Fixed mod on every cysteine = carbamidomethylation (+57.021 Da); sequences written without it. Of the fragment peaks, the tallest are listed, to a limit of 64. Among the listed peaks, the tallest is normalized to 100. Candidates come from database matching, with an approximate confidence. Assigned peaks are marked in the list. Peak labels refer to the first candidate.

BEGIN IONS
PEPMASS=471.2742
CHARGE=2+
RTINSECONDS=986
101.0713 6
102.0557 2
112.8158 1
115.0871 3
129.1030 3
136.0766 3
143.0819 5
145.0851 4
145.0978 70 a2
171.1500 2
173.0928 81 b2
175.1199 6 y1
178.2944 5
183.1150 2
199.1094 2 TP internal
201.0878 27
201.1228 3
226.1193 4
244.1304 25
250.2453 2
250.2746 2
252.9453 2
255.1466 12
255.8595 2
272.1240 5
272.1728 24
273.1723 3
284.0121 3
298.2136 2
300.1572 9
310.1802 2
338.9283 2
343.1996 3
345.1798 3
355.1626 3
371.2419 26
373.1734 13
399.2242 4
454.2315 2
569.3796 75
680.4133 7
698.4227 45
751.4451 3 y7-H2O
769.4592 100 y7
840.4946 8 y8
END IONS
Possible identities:
1) TAPSTPVIR (fairly confident)
Precursor mass error: -0.4 ppm | Share of listed intensity explained: 44% | Backbone bonds with an ion: 3 of 8 | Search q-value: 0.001 | Protein match: Cardiomyopathy-associated protein 5 (CMYA5, Q8N3K9) | Residues: 3802-3810 | Precursor neutral mass: 940.534 Da | Order taken from the database: P3-I8

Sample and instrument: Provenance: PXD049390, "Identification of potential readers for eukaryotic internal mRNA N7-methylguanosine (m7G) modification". Taxon: Homo sapiens. Recorded for this sample: strain: HepG2; material: cell lysate; extract: biotinylated RNA probe streptavidin pull-down; fraction: gel band 04. The protease used was trypsin. Instrument used: Orbitrap Fusion Lumos.